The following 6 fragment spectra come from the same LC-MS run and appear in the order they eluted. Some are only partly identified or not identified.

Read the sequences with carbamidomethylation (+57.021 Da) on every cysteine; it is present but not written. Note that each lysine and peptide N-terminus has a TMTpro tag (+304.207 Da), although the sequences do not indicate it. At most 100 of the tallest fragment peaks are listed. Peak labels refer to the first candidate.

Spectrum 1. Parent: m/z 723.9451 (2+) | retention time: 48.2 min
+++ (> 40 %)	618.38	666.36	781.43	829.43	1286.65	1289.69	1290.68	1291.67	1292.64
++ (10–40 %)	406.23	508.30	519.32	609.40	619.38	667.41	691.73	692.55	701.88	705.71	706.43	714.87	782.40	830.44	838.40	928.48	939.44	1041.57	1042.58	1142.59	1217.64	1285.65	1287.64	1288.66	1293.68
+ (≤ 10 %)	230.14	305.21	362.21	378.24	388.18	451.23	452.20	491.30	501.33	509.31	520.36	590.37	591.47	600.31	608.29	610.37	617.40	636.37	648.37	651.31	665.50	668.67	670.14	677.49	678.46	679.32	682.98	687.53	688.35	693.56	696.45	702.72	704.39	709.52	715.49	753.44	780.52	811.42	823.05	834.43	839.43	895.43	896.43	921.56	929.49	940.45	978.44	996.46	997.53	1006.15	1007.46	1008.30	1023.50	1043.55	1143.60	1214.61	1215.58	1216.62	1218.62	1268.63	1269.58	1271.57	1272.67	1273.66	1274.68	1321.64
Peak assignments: y_5 829.43 | b_3 618.38 | y_4 666.36 | b_4 781.43 | b_2 519.32 | y_6 928.48 | y_7 1041.57 | precursor-H2O++ 714.87 | b_1 406.23 | y_2 508.30 | y_5 M+1 830.44 | b_6 939.44 | y_3 609.40 | y_4 M+1 667.41 | b_3 M+1 619.38 | b_5 838.40 | y_7 M+1 1042.58 | b_4 M+1 782.40 | y_1 451.23 | a_3 590.37 | b_7 996.46 | y_6 M+1 929.49 | b_2-H2O 501.33 | y_5-H2O 811.42 | b_2 M+1 520.36 | a_4 753.44 | b_7 M+1 997.53 | b_5 M+1 839.43 | y_3 M+1 610.37 | b_3-H2O 600.31 | a_1 378.24 | y_2 M+1 509.31 | y_7-H2O 1023.50 | y_4-H2O 648.37 | b_6-H2O 921.56 | b_6 M+1 940.45 | y_1 M+1 452.20 | b_7-H2O 978.44
Proposed peptide: TLVYGTGK
Estimated confidence: 0.99
Explained intensity: 52%; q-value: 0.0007; Protein: Oxidation resistance protein 1 (OXR1, Q8N573); Cleavage: one end was not made by the enzyme; Order not shown by the fragments: none

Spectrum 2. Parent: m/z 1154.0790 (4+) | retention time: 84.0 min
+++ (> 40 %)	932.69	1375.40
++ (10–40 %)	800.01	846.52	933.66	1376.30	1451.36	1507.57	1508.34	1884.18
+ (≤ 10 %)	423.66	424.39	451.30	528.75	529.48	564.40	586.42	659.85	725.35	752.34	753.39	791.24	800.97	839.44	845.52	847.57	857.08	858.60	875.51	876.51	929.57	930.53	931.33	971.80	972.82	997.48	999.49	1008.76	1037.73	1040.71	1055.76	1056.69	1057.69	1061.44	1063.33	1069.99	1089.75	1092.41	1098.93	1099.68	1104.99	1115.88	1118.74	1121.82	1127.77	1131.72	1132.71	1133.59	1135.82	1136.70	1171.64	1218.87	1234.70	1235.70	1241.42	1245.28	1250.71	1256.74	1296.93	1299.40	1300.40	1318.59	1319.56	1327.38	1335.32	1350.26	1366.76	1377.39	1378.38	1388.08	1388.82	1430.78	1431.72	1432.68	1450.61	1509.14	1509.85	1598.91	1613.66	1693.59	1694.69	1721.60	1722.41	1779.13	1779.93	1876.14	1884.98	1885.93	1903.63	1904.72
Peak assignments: b_12++ 932.69 | y_22++ 1375.40 | y_5 846.52 | b_29++ 1884.18 | y_12++ 800.01 | b_22++ 1507.57 | y_7 1056.69 | b_11 1431.72 | y_26++ or b_27++ 1779.13 | y_5 M+1 847.57 | b_11 M+1 1432.68 | b_10 1318.59 | y_13++ 857.08 | y_14++ 930.53 | y_7 M+1 1057.69 | y_2 564.40 | y_1 451.30 | b_4 725.35 | y_16++ 1008.76 | y_8++ 586.42 | b_15++ 1089.75 | b_10 M+1 1319.56 | y_12 1598.91 | y_8 1171.64 | b_6 839.44 | b_7 999.49
Proposed peptide: FSAN[Deamidated]GGCGYVLKPGCMCQGVFNPNSEDPLPGQLK picked at isotope +1
Estimated confidence: 0.90
Explained intensity: 52%; Protein: 1-phosphatidylinositol 4,5-bisphosphate phosphodiesterase eta-2 (PLCH2, O75038); Order not shown by the fragments: F1-N4, G8-V10, P13-C15, M16-Q18, G19-V20, P23-E26, P28-L29, P30-Q32

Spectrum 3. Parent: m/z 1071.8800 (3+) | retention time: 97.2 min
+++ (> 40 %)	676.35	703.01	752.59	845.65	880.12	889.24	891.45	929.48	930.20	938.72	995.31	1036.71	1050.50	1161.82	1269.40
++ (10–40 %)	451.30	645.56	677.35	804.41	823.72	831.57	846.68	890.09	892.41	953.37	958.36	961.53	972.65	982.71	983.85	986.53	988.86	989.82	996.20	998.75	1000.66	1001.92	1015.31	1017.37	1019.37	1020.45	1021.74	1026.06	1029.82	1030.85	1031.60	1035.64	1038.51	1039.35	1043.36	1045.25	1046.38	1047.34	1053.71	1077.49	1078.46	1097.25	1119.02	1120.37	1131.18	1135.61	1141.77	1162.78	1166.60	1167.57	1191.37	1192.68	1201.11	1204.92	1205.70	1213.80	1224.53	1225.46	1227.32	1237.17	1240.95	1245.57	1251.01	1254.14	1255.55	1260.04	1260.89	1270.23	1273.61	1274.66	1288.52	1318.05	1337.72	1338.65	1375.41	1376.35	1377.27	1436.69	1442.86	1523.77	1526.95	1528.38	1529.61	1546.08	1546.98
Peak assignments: b_16++ 1269.40 | b_11++ 995.31 | b_6++ 703.01 | y_6 676.35 | b_7++ 752.59 | b_14++ 1161.82 | b_9++ 889.24 | y_8 891.45 | b_10++ 938.72 | b_8++ 845.65 | y_11 1224.53 | y_6 M+1 677.35 | y_12 1337.72 | y_14 1523.77 | y_8 M+1 892.41 | y_9 1020.45 | y_11 M+1 1225.46 | b_19++ 1442.86 | y_7 804.41 | b_13++ 1097.25 | y_13 1436.69 | y_12 M+1 1338.65 | y_10 1077.49 | b_5++ 645.56
Proposed peptide: EKEFFDVWSVLM[Oxidation]GESQPYSGPR picked at isotope +1
Estimated confidence: 0.99
Explained intensity: 37%; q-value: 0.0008; Protein: Rod cGMP-specific 3',5'-cyclic phosphodiesterase subunit beta (PDE6B, P35913); Order not shown by the fragments: E1-F5, P17-S19, G20-R22

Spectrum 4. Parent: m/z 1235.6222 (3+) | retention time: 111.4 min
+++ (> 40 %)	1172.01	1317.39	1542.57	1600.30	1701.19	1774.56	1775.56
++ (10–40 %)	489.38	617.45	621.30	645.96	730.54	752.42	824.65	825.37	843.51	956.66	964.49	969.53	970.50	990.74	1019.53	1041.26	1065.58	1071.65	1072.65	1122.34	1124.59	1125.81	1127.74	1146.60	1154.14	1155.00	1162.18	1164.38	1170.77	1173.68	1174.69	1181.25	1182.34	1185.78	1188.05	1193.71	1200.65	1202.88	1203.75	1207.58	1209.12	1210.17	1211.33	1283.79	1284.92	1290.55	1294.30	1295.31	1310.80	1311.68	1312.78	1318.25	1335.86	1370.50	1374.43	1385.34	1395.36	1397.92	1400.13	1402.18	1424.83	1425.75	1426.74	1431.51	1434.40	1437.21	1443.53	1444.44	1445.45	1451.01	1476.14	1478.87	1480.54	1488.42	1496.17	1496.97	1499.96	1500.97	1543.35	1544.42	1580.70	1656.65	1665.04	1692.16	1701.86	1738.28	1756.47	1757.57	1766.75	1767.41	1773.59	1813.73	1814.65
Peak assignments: b_28++ 1701.19 | y_23++ 1317.39 | b_26++ 1600.30 | b_25++ 1542.57 | b_7 1071.65 | b_10 1397.92 | y_5 621.30 | b_9 1283.79 | y_20++ 1154.14 | b_6 956.66 | y_18++ 1041.26 | b_4 730.54 | b_7 M+1 1072.65 | y_11++ 645.96 | y_17++ 990.74 | b_19++ 1207.58 | b_5 843.51 | b_23++ 1434.40 | y_11 1290.55 | y_27++ 1544.42 | b_3 617.45 | b_8 1170.77 | b_9 M+1 1284.92 | b_2 489.38 | y_25++ 1431.51 | y_29++ 1665.04
Proposed peptide: ALQLILDVLNPETSEDENDRVVVTDDSDER picked at isotope +1
Estimated confidence: 0.80
Also possible: ALQLILDVLNPETSEDEN[Deamidated]DRVVVTDDSDER (0.15)
Either deamidation, or the instrument picked a heavier isotope.
Protein: Myb-binding protein 1A (MYBBP1A, Q9BQG0)

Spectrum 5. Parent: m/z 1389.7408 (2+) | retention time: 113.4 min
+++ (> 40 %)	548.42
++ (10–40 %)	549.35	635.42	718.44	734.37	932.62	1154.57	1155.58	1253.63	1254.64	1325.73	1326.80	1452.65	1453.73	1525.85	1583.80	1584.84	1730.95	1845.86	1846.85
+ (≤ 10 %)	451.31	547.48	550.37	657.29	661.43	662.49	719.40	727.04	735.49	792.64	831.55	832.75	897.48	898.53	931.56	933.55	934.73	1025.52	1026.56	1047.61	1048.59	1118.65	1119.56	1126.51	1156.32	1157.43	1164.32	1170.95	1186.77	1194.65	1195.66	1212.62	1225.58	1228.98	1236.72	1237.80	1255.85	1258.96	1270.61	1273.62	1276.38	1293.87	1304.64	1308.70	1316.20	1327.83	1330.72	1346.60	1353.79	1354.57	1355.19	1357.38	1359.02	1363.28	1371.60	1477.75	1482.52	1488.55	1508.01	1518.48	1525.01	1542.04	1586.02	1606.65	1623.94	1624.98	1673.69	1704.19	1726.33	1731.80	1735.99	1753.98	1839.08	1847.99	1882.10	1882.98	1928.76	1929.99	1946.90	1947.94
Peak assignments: y_2 548.42 | b_8 1253.63 | b_10 1452.65 | y_2 M+1 549.35 | y_4 718.44 | b_7 1154.57 | b_8 M+1 1254.64 | b_13 M+1 1846.85 | b_10 M+1 1453.73 | y_6 932.62 | b_11 M+1 1584.84 | y_9 1325.73 | b_11 1583.80 | b_13 1845.86 | b_7 M+1 1155.58 | y_9 M+1 1326.80 | b_3 635.42 | b_4 734.37 | b_12 1730.95 | y_11 1525.01 | b_12 M+1 1731.80 | b_5 897.48 | y_8 1194.65 | b_6 1025.52 | y_7 1047.61 | y_8 M+1 1195.66 | y_3 661.43 | y_7 M+1 1048.59 | y_6 M+1 933.55 | b_6 M+1 1026.56 | y_4 M+1 719.40 | b_14 1946.90 | y_5 831.55 | b_5 M+1 898.53 | b_14 M+1 1947.94 | b_4 M+1 735.49 | y_12 1623.94 | a_7 1126.51 | b_8-NH3 1236.72 | y_5 M+1 832.75 | a_9 1353.79 | a_8 1225.58 | y_1 451.31 | y_13-NH3 1735.99 | y_9-NH3 1308.70 | y_3 M+1 662.49
Proposed peptide: NSEVYQEVQAMFDTLGIPK picked at isotope +1
Estimated confidence: 0.98
Explained intensity: 75%; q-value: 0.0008; Protein: Protein FAM98B (FAM98B, Q52LJ0); Order not shown by the fragments: N1-E3, Q9-A10

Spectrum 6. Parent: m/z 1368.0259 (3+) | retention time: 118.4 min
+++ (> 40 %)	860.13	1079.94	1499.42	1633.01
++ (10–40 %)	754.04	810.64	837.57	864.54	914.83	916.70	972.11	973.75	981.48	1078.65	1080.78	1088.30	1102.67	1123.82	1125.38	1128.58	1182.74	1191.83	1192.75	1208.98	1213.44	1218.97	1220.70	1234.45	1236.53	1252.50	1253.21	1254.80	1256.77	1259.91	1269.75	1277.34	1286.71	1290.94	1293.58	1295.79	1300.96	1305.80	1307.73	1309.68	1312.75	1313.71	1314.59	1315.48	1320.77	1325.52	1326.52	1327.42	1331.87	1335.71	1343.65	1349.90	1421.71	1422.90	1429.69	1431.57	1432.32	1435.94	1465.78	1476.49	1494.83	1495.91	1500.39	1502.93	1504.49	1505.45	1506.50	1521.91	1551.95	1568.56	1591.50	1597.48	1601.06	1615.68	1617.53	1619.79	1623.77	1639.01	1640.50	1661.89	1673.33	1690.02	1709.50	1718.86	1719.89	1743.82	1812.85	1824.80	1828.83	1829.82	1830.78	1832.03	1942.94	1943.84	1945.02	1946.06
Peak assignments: b_17++ 1079.94 | b_13++ 860.13 | b_12++ 810.64 | y_18-H2O++ 1182.74 | y_16++ 1078.65 | y_18++ 1191.83 | y_14 1942.94 | b_21++ 1300.96 | b_9 1320.77 | y_14 M+1 1943.84 | b_13 1718.86 | b_14 1832.03 | b_5 864.54 | b_13 M+1 1719.89 | y_7 1128.58 | y_8 1314.59 | b_12 1619.79 | y_6 981.48 | y_30++ 1824.80 | y_13 1828.83
Proposed peptide: FALNNPEMVEGLVLINVNPCAEGWM[Oxidation]DWAASK picked at isotope +2
Estimated confidence: 0.95
Explained intensity: 24%; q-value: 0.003; Protein: Protein NDRG1 (NDRG1, Q92597); Order not shown by the fragments: A2-N5, P6-V9, E10-L12, N16-V17, P19-A21, E22-G23, D26-K31

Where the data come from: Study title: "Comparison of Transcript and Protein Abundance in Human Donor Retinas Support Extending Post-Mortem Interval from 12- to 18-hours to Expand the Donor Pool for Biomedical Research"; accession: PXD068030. The analysed material came from Homo sapiens. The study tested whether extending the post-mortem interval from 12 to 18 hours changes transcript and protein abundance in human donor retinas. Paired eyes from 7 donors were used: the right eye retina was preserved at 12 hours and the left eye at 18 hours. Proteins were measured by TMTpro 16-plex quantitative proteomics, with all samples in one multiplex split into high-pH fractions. Sample conditions: material: retina (macular punch inferior to fovea); mixed in multiplex: post-mortem interval 12 h and 18 h, 7 donors; fraction: high pH fraction 32% acetonitrile. Proteins were subjected to digestion with trypsin. Precursors were fragmented using CID; instrument: Orbitrap Eclipse. Fragment tolerance: 0.5 m/z.